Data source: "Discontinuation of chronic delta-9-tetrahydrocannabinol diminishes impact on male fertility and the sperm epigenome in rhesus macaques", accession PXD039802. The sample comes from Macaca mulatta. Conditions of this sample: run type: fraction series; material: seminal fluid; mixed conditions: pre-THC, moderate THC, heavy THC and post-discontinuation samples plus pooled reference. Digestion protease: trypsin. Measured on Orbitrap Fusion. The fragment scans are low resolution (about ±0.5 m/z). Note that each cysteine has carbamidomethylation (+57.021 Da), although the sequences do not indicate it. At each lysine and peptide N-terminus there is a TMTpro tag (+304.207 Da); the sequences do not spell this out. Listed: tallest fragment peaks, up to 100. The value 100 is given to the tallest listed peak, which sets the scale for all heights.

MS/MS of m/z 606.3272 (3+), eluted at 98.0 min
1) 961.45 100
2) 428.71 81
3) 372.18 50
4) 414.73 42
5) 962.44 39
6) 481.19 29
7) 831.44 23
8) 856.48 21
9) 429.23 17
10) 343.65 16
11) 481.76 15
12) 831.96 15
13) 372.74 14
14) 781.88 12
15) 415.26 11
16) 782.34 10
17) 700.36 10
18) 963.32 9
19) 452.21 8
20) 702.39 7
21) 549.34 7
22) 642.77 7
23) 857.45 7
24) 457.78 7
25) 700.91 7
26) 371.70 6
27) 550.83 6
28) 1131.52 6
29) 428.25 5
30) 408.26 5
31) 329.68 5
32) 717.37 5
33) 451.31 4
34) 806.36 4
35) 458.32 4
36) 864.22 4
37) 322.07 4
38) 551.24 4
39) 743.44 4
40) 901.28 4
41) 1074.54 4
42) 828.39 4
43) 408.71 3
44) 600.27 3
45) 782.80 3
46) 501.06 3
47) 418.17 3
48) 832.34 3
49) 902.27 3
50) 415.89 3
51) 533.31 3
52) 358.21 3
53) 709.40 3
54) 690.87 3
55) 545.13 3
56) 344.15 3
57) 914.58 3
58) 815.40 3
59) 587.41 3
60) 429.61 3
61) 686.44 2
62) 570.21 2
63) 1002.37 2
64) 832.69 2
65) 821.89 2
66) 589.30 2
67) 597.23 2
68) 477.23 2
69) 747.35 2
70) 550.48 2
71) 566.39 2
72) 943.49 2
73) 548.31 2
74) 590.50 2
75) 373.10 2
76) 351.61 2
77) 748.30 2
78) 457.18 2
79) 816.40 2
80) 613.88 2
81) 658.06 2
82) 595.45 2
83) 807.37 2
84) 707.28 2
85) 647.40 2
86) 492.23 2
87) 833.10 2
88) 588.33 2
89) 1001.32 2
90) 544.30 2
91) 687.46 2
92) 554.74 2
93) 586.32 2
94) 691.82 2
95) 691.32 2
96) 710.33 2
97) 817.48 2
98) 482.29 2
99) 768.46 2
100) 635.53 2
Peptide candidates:
* FPHGIPFLADYVH [99%]
PTMs: only the fixed ones; Calculated mass: 1815.9633 Da; Explained intensity: 56%; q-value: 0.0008; Termini: one end was not made by the enzyme
Ion assignments:
961.45,y8
428.71,b5(2+)
372.18,b4(2+)
962.44,y8 isotope
481.19,y8(2+)
831.44,b12(2+)
856.48,b5
343.65,b3(2+)
781.88,b11(2+)
700.36,b10(2+)
452.21,b1
549.34,b2
857.45,b5 isotope
1131.52,y10
717.37,y6
743.44,b4
1074.54,y9
418.17,y3
533.31,y4
686.44,b3
550.48,b2 isotope